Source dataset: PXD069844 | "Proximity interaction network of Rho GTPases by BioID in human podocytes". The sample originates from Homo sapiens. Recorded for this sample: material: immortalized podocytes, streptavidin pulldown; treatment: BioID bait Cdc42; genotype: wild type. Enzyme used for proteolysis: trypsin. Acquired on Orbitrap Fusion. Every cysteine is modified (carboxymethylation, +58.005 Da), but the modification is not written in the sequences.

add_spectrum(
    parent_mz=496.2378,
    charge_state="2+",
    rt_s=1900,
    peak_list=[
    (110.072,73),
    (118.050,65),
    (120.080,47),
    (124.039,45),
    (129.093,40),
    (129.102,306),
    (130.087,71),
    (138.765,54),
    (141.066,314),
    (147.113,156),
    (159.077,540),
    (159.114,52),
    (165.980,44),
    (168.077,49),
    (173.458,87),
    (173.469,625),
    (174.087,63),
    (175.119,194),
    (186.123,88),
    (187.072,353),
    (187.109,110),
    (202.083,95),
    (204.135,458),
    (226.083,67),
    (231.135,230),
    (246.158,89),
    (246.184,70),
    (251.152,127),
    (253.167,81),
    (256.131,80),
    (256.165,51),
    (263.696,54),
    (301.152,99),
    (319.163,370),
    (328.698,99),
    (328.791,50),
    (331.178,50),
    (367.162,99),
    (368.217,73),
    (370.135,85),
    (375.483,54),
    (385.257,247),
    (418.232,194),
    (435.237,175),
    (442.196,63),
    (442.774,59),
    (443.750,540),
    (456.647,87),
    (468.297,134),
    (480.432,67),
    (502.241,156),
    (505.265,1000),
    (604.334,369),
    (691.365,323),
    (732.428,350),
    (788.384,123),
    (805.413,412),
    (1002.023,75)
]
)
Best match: GENSVSVDGK [secure, 99%]
PTMs: none
Matched intensity: 51%
Cleavages seen: 8 of 9
Source protein: AP-3 complex subunit delta-1 (AP3D1, O14617)
Position in protein: 1123-1132
Species: Homo sapiens
Precursor neutral mass: 990.461 Da
Explained peaks: 147.11 -> y1, 204.14 -> y2, 319.16 -> y3, 418.23 -> y4, 505.27 -> y5, 604.33 -> y6, 691.37 -> y7, 805.41 -> y8, 187.07 -> b2, 129.10 -> y1-H2O, 130.09 -> y1-NH3, 186.12 -> y2-H2O, 187.11 -> y2-NH3, 301.15 -> y3-H2O, 788.38 -> y8-NH3, 370.14 -> b4-H2O, 159.08 -> a2, 174.09 -> internal-NS-CO, 202.08 -> internal-NS